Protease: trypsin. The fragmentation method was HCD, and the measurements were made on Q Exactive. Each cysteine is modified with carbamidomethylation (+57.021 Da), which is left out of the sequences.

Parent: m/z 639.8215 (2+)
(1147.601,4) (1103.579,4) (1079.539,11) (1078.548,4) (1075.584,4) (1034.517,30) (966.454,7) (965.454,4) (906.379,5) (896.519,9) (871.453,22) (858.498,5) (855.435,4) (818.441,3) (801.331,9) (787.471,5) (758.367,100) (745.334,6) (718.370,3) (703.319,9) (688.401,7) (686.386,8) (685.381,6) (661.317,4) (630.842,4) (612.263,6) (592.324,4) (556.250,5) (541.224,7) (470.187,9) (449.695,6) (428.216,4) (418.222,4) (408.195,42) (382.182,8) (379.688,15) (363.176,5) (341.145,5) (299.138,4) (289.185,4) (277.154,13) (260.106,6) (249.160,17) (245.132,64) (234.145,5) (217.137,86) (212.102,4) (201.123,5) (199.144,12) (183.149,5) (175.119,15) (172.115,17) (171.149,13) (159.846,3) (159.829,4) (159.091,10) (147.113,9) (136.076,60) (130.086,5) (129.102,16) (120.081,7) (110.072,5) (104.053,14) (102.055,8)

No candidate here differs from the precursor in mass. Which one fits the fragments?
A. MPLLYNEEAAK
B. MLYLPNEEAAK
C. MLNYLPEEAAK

Chosen: B (MLYLPNEEAAK). Count the b and y ions that match: 5 for A, 10 for B and 6 for C.

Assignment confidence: 0.99
Marked peaks: E immonium = 102.055, M immonium = 104.053, y1-H2O = 129.102, y1-NH3 = 130.086, Y immonium = 136.076, y1 = 147.113, y2-NH3 = 201.123, internal PN = 212.102, a2 = 217.137, b2 = 245.132, internal LY-CO = 249.160, internal LY = 277.154, y3 = 289.185, internal PNE = 341.145, y7(2+) = 379.688, b3 = 408.195, internal PNEE = 470.187, internal PNEEA = 541.224, internal PNEEAA = 612.263, y6 = 661.317, y7 = 758.367, y8 = 871.453, y9 = 1034.517, y10 = 1147.601
Probable co-eluting peptide: RPASNCDPYAVTEAIVR (3+, m/z 640.32): y1 = 175.119, y6 = 688.401, y7 = 787.471, b7 = 801.331, y8 = 858.498